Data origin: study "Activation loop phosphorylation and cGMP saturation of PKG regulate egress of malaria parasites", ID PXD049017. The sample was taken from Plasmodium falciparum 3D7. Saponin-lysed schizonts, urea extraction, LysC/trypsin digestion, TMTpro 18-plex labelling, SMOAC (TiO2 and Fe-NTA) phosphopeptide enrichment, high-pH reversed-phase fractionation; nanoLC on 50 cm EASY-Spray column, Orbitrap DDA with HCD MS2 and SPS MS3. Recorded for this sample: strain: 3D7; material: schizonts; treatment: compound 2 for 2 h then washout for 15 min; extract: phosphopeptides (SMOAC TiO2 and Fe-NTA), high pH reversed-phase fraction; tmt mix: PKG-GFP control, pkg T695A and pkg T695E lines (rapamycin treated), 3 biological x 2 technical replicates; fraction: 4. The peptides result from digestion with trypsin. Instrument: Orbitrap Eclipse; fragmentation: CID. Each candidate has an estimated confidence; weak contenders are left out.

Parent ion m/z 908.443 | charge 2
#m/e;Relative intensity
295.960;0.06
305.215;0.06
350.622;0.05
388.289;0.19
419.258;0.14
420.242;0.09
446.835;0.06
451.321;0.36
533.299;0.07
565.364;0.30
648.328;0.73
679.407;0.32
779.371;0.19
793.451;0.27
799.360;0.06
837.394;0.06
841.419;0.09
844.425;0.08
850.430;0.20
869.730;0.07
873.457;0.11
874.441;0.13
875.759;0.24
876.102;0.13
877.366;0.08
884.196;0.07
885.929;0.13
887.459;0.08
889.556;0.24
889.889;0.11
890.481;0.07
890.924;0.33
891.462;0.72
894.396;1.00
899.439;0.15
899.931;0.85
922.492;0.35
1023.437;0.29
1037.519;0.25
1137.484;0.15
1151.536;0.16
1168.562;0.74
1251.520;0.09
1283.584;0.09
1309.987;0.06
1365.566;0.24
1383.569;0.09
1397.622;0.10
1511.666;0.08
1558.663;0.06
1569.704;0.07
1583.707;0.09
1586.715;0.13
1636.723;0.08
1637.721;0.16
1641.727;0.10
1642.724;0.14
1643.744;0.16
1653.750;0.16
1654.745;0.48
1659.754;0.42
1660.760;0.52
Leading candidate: [TMTpro]-NNDMDENNNK[TMTpro]
Estimated probability: 99%
PTMs: a TMTpro tag on the N-terminus and a TMTpro tag on K10 | Molecular formula: C60[13C]14H120N18[15N]4O28S | Intensity explained: 53% | Bond coverage: 9 of 9 | Protein's organism: Plasmodium falciparum | Order not shown by the fragments: none
Assignments:
451.321 → y1 +K[TMTpro]
565.364 → y2 +N
679.407 → y3 +N
793.451 → y4 +N
922.492 → y5 +E
1037.519 → y6 +D
1168.562 → y7 +M
1283.584 → y8 +D
1397.622 → y9 +N
419.258 → b1 +[TMTpro]-N
533.299 → b2 +N
648.328 → b3 +D
779.371 → b4 +M
894.396 → b5 +D
1023.437 → b6 +E
1137.484 → b7 +N
1251.520 → b8 +N
1365.566 → b9 +N
1151.536 → y7-NH3
877.366 → b5-NH3
899.439 → precursor-H2O²⁺
899.931 → precursor-NH3²⁺
305.215 → intact tag